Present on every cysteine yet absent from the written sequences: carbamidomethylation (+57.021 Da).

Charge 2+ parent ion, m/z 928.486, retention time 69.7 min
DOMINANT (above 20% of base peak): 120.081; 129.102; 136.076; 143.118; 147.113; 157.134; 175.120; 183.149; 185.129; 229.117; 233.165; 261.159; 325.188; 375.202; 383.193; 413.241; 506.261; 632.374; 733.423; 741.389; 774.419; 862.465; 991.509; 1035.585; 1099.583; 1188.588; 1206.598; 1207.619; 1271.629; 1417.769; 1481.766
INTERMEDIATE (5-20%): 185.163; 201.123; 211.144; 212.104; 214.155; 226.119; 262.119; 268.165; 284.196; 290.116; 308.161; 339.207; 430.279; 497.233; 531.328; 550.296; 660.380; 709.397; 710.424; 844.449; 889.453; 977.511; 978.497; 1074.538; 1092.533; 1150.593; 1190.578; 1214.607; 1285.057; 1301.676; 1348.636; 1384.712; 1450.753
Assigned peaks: 120.08 (imm. F); 129.10 (y1-H2O); 147.11 (y1); 233.17 (a2); 261.16 (b2); 268.17 (int PLG); 325.19 (int NPL); 375.20 (b3); 383.19 (int PLGD); 497.23 (int PLDNG); 550.30 (y10 2+); 660.38 (y6); 710.42 (y7-CH4SO); 741.39 (y14 2+); 774.42 (y7); 889.45 (y8); 1035.59 (y10-CH4SO); 1099.58 (y10); 1214.61 (y11); 1271.63 (y12); 1384.71 (y13); 1417.77 (y14-CH4SO); 1481.77 (y14)
Top candidate: IFNPLGDPLDNGPM(ox)VIK
Posterior probability: 99%
Mods: oxidation on M14
Formula: C84H134N20O25S
Intensity explained: 44%
Precursor neutral mass: 1854.957 Da
Residues whose order the peaks leave open: I1-F2, P8-L9, G12-I16

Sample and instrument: Sample details: organism: Metallosphaera javensis; material: whole cells; treatment: none (host monoculture). Enzyme: trypsin. The measurements used Orbitrap Exploris 480 as the mass spectrometer and HCD for fragmentation.